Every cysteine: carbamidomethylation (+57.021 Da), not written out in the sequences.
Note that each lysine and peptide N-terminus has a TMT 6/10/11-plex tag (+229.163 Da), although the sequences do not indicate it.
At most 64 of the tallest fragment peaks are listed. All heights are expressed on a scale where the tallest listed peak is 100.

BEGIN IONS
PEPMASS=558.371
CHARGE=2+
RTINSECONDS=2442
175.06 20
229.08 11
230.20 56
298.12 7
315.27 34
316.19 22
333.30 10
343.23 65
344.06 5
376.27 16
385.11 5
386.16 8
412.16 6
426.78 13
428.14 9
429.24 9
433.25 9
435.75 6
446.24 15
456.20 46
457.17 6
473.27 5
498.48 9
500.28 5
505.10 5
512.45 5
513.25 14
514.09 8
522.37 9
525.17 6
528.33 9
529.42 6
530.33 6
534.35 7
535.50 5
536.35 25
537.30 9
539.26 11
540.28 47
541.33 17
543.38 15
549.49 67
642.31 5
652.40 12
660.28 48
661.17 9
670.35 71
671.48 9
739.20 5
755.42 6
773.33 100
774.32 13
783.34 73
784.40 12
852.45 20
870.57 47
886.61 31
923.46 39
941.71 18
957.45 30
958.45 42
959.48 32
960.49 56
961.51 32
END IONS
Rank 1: LLTLLSAR, probability 99%
Modified residues: only the fixed ones | Calculated monoisotopic mass: 1114.7277 Da | Intensity explained: 54% | Taxon: Homo sapiens | Precursor neutral mass: 1114.727 Da | Order taken from the database: T3-L4
Labelled peaks: y1 +R (175.06), y4 +LSA (446.24), y6 +TL (660.28), y7 +L (773.33), b1 +L (343.23), b2 +L (456.20), b4 +TL (670.35), b5 +L (783.34), b6 +S (870.57), y2-NH3 (229.08), y6-H2O (642.31), b3-H2O (539.26), b4-H2O (652.40), b6-H2O (852.45), b7-H2O (923.46), a1 (315.27), a2 or y4-H2O (428.14), p-H2O++ (549.49), b2 iso1 (457.17), y6 iso1 (661.17), b4 iso1 (671.48), y7 iso1 (774.32), b5 iso1 (784.40)

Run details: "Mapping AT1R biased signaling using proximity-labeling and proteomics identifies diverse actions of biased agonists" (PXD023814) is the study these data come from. The sample originates from Homo sapiens. Sample details: material: cells (streptavidin-enriched proximity-labeled proteins); genotype: doxycycline-inducible AT1R-APEX overexpression; extract: biotin-streptavidin enrichment; method: TMT multiplexed labeling, Orbitrap. The proteins had been digested by trypsin. MS/MS fragmentation: CID. Fragment tolerance: 0.5 m/z.